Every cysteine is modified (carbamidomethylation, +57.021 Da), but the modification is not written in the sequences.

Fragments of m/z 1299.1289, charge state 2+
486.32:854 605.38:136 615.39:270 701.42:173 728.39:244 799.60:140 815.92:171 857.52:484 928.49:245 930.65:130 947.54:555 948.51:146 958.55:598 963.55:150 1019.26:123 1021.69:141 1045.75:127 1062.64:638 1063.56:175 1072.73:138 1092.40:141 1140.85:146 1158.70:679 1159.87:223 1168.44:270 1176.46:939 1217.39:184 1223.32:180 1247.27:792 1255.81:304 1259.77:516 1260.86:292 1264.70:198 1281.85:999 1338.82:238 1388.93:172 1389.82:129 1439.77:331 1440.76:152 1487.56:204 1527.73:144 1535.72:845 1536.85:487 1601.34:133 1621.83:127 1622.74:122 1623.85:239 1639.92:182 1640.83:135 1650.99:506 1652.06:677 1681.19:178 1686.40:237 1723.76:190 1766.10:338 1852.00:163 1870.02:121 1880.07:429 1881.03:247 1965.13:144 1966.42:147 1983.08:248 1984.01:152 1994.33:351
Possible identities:
#1 FVKDDLNDDFETSLTELEPLEK - very high, 99%
PTMs: none
Chemical formula: C115H177N25O43
Theoretical neutral mass: 2596.2432 Da
Precursor mass error: +0.0 ppm
Explained intensity: 66%
Protein match: ABC transporter ATP-binding protein (NWMN_0780, A0A0H3K7P8)
Residues: 240-261
Protein's organism: Staphylococcus aureus
Precursor neutral mass: 2596.243 Da
Order not fixed by the main ion series: F1-V2, K3-D5, S13-L14, P19-K22
Peak annotations: 486.32 [y_4], 615.39 [y_5], 728.39 [y_6], 857.52 [y_7], 958.55 [y_8], 1158.70 [y_10], 1259.77 [y_11], 1388.93 [y_12], 1535.72 [y_13], 1650.99 [y_14], 1766.10 [y_15], 1880.07 [y_16], 1176.46 [y_20^2], 605.38 [b_5], 947.54 [b_8], 1062.64 [b_9], 1338.82 [b_11], 1439.77 [b_12], 1639.92 [b_14], 1870.02 [b_16], 1983.08 [b_17], 1140.85 [y_10-18], 701.42 [b_6-17], 930.65 [b_8-17], 1621.83 [b_14-18], 1723.76 [b_15-17], 1852.00 [b_16-18], 1965.13 [b_17-18], 1045.75 [y_18-18^2 or b_9-17], 948.51 [b_8+i], 1063.56 [b_9+i], 1159.87 [y_10+i], 1260.86 [y_11+i], 1389.82 [y_12+i], 1440.76 [b_12+i], 1536.85 [y_13+i], 1622.74 [b_14-18+i], 1640.83 [b_14+i], 1881.03 [y_16+i], 1984.01 [b_17+i]

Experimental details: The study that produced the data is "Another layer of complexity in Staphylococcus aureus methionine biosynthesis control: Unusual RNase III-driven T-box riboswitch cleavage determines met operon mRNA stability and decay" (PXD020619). The material is from Staphylococcus aureus subsp. aureus str. Newman. Sample conditions: strain: Newman; material: cells; medium: chemically defined medium without methionine; treatment: methionine addition after methionine deprivation; dose: 10 mM methionine. Digest: trypsin. The fragment scans are low resolution (about ±0.5 m/z).